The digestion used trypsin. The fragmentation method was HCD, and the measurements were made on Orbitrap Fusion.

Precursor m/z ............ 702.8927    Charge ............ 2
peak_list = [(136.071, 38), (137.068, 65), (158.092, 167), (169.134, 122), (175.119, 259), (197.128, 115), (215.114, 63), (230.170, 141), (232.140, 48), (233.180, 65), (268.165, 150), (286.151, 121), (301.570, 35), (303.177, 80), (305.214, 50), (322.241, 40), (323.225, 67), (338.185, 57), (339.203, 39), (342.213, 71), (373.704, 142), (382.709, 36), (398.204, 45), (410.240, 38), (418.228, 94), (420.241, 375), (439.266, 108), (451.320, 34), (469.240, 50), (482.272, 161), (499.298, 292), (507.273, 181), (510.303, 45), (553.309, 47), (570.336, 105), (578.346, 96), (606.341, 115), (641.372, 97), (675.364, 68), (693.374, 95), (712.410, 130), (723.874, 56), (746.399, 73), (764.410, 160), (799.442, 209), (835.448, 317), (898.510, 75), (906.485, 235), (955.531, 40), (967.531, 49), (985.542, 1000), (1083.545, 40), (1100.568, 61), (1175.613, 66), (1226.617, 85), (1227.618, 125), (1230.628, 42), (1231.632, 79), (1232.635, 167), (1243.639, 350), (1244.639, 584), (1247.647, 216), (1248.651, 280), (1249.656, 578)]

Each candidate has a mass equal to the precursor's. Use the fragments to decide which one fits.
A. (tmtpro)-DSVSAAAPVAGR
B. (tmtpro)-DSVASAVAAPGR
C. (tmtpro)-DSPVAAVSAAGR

Answer: A

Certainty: 0.99
Identified fragments: 985.542 y11, 420.241 b1, 835.448 b6, 499.298 y5, 175.119 y1, 906.485 b7, 799.442 y9, 507.273 b2, 158.092 y1-17, 482.272 y5-17, 764.410 b5, 268.165 internal APV, 712.410 y8, 169.134 internal PV-28, 286.151 y3-17, 606.341 b3, 197.128 internal PV, 570.336 y6, 641.372 y7, 578.346 a3, 693.374 b4, 303.177 y3, 898.510 y10, 746.399 b5-18, 675.364 b4-18, 215.114 y2-17, 305.214 whole tag, 967.531 y11-18, 232.140 y2, 553.309 y6-17, 339.203 internal AAPV